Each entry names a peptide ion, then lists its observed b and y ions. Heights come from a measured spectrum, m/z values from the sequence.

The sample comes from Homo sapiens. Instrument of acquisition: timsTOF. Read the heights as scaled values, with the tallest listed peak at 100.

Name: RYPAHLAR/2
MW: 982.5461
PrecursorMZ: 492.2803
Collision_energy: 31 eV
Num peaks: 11
246.16 23 y2
320.17 37 b2
359.24 36 y3
488.26 60 b4
496.30 23 y4
567.34 37 y5
625.32 80 b5
664.39 100 y6
738.40 18 b6
809.44 38 b7
827.45 47 y7

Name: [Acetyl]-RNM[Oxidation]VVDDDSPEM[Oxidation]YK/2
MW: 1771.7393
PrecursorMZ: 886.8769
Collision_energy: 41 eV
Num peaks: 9
310.18 79 y2
457.21 69 y3
586.25 100 y4
658.33 62 b5
683.31 70 y5
770.34 46 y6
888.39 97 b7
1187.50 81 b10
1316.54 54 b11

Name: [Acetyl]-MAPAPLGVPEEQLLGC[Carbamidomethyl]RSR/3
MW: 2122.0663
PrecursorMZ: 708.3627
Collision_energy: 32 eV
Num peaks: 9
431.24 66 y7 2+
578.28 53 y4
635.30 49 y5
680.34 100 b7
722.37 6 y12 2+
748.39 24 y6
931.47 73 b17 2+
989.53 55 y8
1134.55 21 b11

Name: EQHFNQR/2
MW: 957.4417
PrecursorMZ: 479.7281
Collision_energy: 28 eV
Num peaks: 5
417.22 100 y3
564.29 78 y4
656.28 57 b5
701.35 44 y5
829.41 64 y6

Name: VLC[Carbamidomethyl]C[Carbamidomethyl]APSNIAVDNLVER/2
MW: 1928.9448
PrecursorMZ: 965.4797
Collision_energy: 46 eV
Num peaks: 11
373.19 100 b3
403.23 71 y3
533.22 85 b4
604.26 80 b5
745.38 42 y6
844.45 57 y7
902.39 49 b8
915.49 68 y8
1028.57 42 y9
1142.62 19 y10
1326.70 58 y12

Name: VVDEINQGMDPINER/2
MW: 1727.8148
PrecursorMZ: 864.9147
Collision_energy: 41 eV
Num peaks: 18
304.16 81 y2
418.20 58 y3
443.21 43 b4
531.29 63 y4
556.30 51 b5
628.34 100 y5
670.34 51 b6
743.37 94 y6
798.40 31 b7
855.42 44 b8
874.41 31 y7
931.43 44 y8
986.46 23 b9
1059.49 36 y9
1101.49 7 b10
1173.53 53 y10
1286.62 38 y11
1415.66 16 y12

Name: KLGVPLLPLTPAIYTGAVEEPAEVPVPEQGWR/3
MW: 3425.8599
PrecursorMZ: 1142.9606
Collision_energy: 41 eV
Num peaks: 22
546.28 51 y4
657.43 33 b13 2+
682.85 69 y12 2+
721.50 78 b7
747.37 86 y13 2+
772.37 87 y6
818.00 62 b16 2+
853.52 62 b17 2+
861.43 58 y15 2+
903.05 81 b18 2+
931.63 27 b9
967.57 100 b19 2+
968.49 100 y8
1032.09 78 b20 2+
1032.68 33 b10
1116.14 62 b22 2+
1180.66 77 b23 2+
1196.61 25 y10
1198.10 54 y22 2+
1230.19 62 b24 2+
1267.64 11 y11
1364.70 23 y12

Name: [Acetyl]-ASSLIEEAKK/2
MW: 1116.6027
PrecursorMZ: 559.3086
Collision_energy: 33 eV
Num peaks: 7
201.09 60 b2
288.12 68 b3
401.20 27 b4
604.33 75 y5
717.41 73 y6
830.50 53 y7
917.53 100 y8

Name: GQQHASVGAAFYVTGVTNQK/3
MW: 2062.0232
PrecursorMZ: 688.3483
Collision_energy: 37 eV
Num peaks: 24
374.20 43 y7 2+
389.21 27 y3
418.70 40 b9 2+
451.20 22 b4
454.22 58 b10 2+
490.26 89 y4
522.24 34 b5
589.33 50 y5
609.27 15 b6
609.29 11 b12 2+
646.35 21 y6
708.34 17 b7
709.35 39 b14 2+
747.40 100 y7
765.36 4 b8
836.40 49 b9
846.47 21 y8
907.44 38 b10
1009.53 24 y9
1054.51 29 b11
1156.60 20 y10
1217.57 35 b12
1227.64 31 y11
1355.70 15 y13

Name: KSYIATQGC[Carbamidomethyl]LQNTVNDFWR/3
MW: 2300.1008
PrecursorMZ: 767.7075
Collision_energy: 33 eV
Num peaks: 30
332.69 32 b6 2+
361.20 41 y2
379.20 33 b3
418.71 44 y6 2+
492.28 57 b4
508.27 38 y3
526.25 65 y8 2+
561.78 41 b10 2+
563.32 92 b5
623.29 21 y4
625.81 28 b11 2+
664.37 53 b6
682.84 37 b12 2+
733.36 57 b13 2+
737.34 100 y5
755.35 44 y12 2+
792.43 47 b7
836.40 22 y6
849.45 26 b8
869.90 37 y14 2+
937.45 38 y7
961.96 35 y16 2+
1009.48 50 b9
1043.49 50 y17 2+
1051.50 37 y8
1122.56 8 b10
1179.55 14 y9
1250.62 16 b11
1292.64 8 y10
1364.66 27 b12

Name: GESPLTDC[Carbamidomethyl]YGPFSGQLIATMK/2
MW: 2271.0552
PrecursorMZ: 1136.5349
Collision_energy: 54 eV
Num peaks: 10
450.24 100 y4
563.32 18 y5
585.29 13 b6
804.46 12 y7
860.35 34 b8
861.49 10 y8
948.52 20 y9
1023.41 20 b9
1249.66 20 y12
1412.72 18 y13

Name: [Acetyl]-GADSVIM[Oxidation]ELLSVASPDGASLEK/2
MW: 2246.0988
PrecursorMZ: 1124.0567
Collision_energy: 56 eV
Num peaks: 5
816.41 99 y8
861.37 100 b8
1073.55 83 y11
1273.63 71 b12
1386.75 38 y14